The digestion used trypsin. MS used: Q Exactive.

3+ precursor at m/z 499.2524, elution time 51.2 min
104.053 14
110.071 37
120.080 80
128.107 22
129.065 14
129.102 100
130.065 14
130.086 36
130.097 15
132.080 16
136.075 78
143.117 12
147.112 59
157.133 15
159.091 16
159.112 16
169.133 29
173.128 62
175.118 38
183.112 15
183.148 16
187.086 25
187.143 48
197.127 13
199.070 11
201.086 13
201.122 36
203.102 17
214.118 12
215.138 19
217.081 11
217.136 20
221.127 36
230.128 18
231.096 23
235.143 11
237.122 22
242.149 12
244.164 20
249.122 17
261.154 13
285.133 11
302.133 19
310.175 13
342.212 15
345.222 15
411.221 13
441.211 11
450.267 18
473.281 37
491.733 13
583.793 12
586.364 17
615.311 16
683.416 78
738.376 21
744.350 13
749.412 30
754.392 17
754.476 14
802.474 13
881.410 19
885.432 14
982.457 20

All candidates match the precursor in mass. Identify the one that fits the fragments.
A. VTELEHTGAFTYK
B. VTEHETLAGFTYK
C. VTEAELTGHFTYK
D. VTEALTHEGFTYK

D fits best. Tally of matched b and y ions: 5 for A, 6 for B, 5 for C and 11 for D.

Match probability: 99%
Labelled peaks:
  129.102 y1-H2O
  120.080 immonium F
  136.075 immonium Y
  173.128 a2
  147.112 y1
  110.071 immonium H
  130.086 y1-NH3
  201.122 b2
  982.457 y8
  881.410 y7
  302.133 internal TEA
  615.311 y5
  183.112 b2-H2O
  310.175 y2
  744.350 y6
  411.221 y3
  491.733 y8²⁺
  583.793 y10²⁺
  441.211 y7²⁺
Likely interfering peptide: QTLQSEQPLQVAR (3+), giving y1 175.118, y3 345.222, y4 473.281, y5 586.364, y6 683.416